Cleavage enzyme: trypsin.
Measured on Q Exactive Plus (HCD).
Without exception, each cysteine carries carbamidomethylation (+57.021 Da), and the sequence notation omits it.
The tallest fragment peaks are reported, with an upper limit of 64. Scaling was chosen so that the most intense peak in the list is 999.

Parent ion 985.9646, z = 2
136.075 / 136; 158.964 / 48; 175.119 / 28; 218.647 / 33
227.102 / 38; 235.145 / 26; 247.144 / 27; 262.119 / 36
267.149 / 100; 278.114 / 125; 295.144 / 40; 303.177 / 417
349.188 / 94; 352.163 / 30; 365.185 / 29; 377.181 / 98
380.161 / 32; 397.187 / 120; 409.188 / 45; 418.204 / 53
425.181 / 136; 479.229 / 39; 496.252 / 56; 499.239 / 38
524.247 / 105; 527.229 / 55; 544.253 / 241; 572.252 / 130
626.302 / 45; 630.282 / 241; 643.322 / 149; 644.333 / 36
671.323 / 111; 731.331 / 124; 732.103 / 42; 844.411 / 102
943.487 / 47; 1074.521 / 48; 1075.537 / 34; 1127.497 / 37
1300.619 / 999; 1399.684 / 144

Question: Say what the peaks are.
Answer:
- y1+ +R, 175.119
- y2+ +Q, 303.177
- y3+ +D, 418.204
- y5+ +PD, 630.282
- y6+ +T, 731.331
- y7+ +L, 844.411
- y8+ +V, 943.487
- y9+ +M, 1074.521
- y11+ +PE, 1300.619
- y12+ +V, 1399.684
- b2+ +FF, 295.144
- b3+ +G, 352.163
- b4+ +G, 409.188
- b5+ +Y, 572.252
- b6+ +V, 671.323
- a2+, 267.149
- a5+, 544.253
- a6+, 643.322
- PE internal, 227.102
- FGG internal, 262.119
- GGY internal, 278.114
- GGYV internal, 377.181
- FGGY internal, 425.181
- imm. Y, 136.075

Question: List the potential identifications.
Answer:
1. FFGGYVPEMVLTPDDQR (secure)

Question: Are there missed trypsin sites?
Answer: Missed cleavages: none.

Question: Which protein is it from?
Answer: Methionine--tRNA ligase, cytoplasmic (MARS1, P56192), residues 664 to 680.

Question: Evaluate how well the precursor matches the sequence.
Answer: Error in ppm: -4.9 (calculated m/z 985.9695).